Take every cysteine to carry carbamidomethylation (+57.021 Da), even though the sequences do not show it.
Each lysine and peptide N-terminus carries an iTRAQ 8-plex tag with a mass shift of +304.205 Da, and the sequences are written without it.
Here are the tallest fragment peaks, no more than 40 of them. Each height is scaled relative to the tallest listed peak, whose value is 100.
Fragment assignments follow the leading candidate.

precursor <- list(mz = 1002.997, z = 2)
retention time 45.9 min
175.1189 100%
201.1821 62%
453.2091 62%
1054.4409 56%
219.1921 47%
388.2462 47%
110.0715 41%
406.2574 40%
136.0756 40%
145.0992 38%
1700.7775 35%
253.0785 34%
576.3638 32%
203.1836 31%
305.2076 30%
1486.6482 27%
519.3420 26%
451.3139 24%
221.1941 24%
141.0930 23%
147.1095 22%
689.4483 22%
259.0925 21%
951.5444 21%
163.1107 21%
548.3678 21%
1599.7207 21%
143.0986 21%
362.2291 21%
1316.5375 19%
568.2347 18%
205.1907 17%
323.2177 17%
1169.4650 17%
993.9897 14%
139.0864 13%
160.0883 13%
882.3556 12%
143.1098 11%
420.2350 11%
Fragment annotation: y1 +R at 175.1189; y3 +YD at 453.2091; y4 +D at 568.2347; y7 +GQE at 882.3556; y9 +TA at 1054.4409; y10 +D at 1169.4650; y11 +F at 1316.5375; y13 +GL at 1486.6482; y14 +L at 1599.7207; b1 +T at 406.2574; b2 +L at 519.3420; b3 +G at 576.3638; b4 +L at 689.4483; b6 +FD at 951.5444; a3 at 548.3678; parent-H2O 2+ at 993.9897; imm. Y at 136.0756
Best match: TLGLFDTAGQEDYDR
Certainty: 99%
Molecular formula: C80[13C]7H133N22[15N]O31
Calculated mass: 2003.9743 Da
Explained intensity: 47%
Measured neutral mass: 2003.979 Da
Order not fixed by the main ion series: T7-A8, G9-E11, Y13-D14

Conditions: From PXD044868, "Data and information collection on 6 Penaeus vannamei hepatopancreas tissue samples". Sample organism: Penaeus vannamei. Experimental condition: material: hepatopancreas; treatment: white spot syndrome virus infection; time: 12 h post infection. Proteins were proteolysed with trypsin. Data acquired on Q Exactive HF.